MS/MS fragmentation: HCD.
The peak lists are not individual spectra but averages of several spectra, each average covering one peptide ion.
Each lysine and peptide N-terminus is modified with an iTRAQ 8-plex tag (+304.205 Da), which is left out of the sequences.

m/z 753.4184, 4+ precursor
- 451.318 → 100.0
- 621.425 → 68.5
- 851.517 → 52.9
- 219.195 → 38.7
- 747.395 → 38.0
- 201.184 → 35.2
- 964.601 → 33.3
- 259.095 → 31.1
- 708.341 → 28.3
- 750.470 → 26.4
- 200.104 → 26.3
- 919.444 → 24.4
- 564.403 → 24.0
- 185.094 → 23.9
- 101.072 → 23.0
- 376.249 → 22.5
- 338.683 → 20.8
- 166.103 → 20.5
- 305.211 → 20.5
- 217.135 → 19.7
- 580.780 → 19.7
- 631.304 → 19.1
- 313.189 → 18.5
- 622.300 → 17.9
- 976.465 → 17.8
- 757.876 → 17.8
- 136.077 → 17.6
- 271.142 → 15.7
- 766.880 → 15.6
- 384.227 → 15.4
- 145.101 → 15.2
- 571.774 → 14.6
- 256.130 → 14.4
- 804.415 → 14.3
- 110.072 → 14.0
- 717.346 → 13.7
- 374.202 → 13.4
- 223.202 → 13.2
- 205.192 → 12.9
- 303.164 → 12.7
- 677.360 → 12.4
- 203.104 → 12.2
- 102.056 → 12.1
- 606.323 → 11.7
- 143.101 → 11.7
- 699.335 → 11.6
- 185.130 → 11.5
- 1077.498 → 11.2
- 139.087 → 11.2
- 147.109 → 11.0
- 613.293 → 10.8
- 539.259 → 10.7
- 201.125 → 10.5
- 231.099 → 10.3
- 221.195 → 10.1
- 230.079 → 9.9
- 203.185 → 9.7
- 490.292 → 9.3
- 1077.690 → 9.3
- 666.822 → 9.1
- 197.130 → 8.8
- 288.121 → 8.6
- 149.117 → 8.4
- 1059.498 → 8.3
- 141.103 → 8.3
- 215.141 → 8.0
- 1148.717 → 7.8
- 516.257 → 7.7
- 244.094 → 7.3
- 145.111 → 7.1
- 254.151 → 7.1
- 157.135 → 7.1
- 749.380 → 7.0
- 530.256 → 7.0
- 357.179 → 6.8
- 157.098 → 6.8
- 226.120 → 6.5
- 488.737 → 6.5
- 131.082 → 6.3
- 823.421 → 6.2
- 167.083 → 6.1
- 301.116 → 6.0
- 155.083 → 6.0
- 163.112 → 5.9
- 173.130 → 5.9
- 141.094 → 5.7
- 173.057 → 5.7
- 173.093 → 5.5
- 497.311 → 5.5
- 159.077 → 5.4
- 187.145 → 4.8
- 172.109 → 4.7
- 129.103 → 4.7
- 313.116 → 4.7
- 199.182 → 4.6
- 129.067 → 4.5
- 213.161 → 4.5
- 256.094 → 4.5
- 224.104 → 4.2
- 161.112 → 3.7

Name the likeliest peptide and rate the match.
ANDAAGDGTTTATVLAQAIITEGLK, 0.99

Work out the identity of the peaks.
y1+: 451.318
y2+: 564.403
y3+: 621.425
y4+: 750.470
y5+: 851.517
y6+: 964.601
y7+: 1077.690
y8+: 1148.717
b1+: 376.249
b2+: 490.292
b5+: 747.395
b6+: 804.415
b7+: 919.444
b8+: 976.465
b9-H2O+: 1059.498
int(AAG): 200.104
int(GDG): 230.079
int(AGD): 244.094
int(AQA): 271.142
int(TEG): 288.121
int(NDA): 301.116
int(LAQ): 313.189
int(LAQA): 384.227
imm(Q): 101.072
imm(E): 102.056
cleaved tag: 305.211

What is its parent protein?
Chaperonin GroEL (groEL, P0A6F5), residues 81 to 105.

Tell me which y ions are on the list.
y1, y2, y3, y4, y5, y6, y7 and y8.

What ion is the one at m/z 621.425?
m/z 621.425 is y3+: the last 3 residues (GLK), charge 1+.

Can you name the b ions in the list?
b1, b2, b5, b6, b7 and b8.